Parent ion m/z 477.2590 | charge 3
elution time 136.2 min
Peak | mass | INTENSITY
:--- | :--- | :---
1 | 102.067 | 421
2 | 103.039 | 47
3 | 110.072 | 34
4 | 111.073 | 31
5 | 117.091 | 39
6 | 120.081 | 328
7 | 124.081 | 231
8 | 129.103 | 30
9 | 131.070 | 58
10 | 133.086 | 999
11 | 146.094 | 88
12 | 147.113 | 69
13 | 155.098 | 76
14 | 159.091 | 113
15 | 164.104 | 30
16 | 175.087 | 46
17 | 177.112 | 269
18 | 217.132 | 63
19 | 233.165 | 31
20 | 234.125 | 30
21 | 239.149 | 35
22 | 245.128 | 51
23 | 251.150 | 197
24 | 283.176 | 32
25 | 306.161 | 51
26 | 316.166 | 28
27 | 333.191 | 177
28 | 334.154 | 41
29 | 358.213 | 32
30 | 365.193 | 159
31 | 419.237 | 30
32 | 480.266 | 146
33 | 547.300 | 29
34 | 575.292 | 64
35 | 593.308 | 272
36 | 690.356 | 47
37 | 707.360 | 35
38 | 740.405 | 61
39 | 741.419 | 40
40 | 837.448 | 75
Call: LHNLDPFIFWK
P(correct): 99%
Chemical formula: C72H100N16O15
Theoretical neutral mass: 1428.7554 Da
Mass error: -0.2 ppm
Explained intensity: 39%
Bonds covered: 7 of 10
Neutral mass: 1428.755 Da
Residues the ladder does not order: L1-H2, L4-D5, F7-I8
Interpreted peaks: 120.081 [F immonium]; 593.308 [b5]; 251.150 [b2]; 333.191 [y2]; 365.193 [b3]; 480.266 [y3]; 159.091 [W immonium]; 147.113 [y1]; 575.292 [b5-H2O]; 740.405 [y5]; 690.356 [b6]; 110.072 [H immonium]; 358.213 [internal PFI]; 129.103 [y1-H2O]; 419.237 [y6++]; 316.166 [y2-NH3]

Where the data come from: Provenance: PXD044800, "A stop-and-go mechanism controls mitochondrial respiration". Organism(s): Saccharomyces cerevisiae. The study asks how assembly of respiratory complex IV and ATP synthase (complex V) is coordinated in yeast mitochondria, identifying the protein Mra1 as a brake on complex IV assembly. Mitochondria from wild-type and knockout yeast were analysed by complexome profiling (blue-native gel slices) and by differential label-free proteomics of triplicate mitochondrial preparations. Sample conditions: material: mitochondria. Proteolytic enzyme: trypsin. Measured on Orbitrap Exploris 480.